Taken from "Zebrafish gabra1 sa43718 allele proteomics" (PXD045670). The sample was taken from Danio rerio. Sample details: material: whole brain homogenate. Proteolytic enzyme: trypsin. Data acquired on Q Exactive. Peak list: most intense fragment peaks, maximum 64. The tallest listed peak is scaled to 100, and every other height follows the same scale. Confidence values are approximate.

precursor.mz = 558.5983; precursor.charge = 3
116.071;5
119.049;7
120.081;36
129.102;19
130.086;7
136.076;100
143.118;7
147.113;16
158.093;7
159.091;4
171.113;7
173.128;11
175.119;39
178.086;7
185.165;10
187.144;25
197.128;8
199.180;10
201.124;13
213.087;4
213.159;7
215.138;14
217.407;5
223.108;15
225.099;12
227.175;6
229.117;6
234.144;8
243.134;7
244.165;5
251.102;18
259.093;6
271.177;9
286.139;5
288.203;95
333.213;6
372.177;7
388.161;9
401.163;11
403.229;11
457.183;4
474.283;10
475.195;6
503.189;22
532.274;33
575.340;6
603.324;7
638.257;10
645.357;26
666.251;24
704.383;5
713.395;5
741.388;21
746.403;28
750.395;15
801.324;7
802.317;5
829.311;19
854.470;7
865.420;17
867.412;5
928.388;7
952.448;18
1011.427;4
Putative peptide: DYSHYYVTIEDLR
Certainty: 99%
Could also be: nothing close
Molecular formula: C76H108N18O25 | Precursor mass error: -0.1 ppm | Matched intensity: 62% | Bond coverage: 9 of 12 | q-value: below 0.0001 | Neutral mass: 1672.773 Da | Residues whose order the peaks leave open: D1-H4
Ion assignments: {"Y immonium": 136.076, "y(1)-NH3": 158.093, "int(VT-CO)": 173.128, "y(1)": 175.119, "int(TI-CO)": 187.144, "int(TI-H2O)": 197.128, "int(VT)": 201.124, "int(TI)": 215.138, "int(SH)": 225.099, "int(DL)": 229.117, "int(IE)": 243.134, "a(2)": 251.102, "y(2)-NH3": 271.177, "y(2)": 288.203, "int(YSH)": 388.161, "y(3)": 403.229, "a(4)": 475.195, "b(4)": 503.189, "y(4)": 532.274, "a(5)": 638.257, "y(5)": 645.357, "b(5)": 666.251, "y(6)": 746.403, "a(6)": 801.324, "b(6)": 829.311, "b(7)": 928.388, "b(8)-H2O": 1011.427}
Likely co-fragmented peptide: LIRGDGEILEEIVSK/3 at m/z 557.65, with y(1) 147.113, b(2) 227.175, y(2) 234.144, y(3) 333.213, y(5) 575.340, y(6) 704.383, b(7) 741.388, b(8) 854.470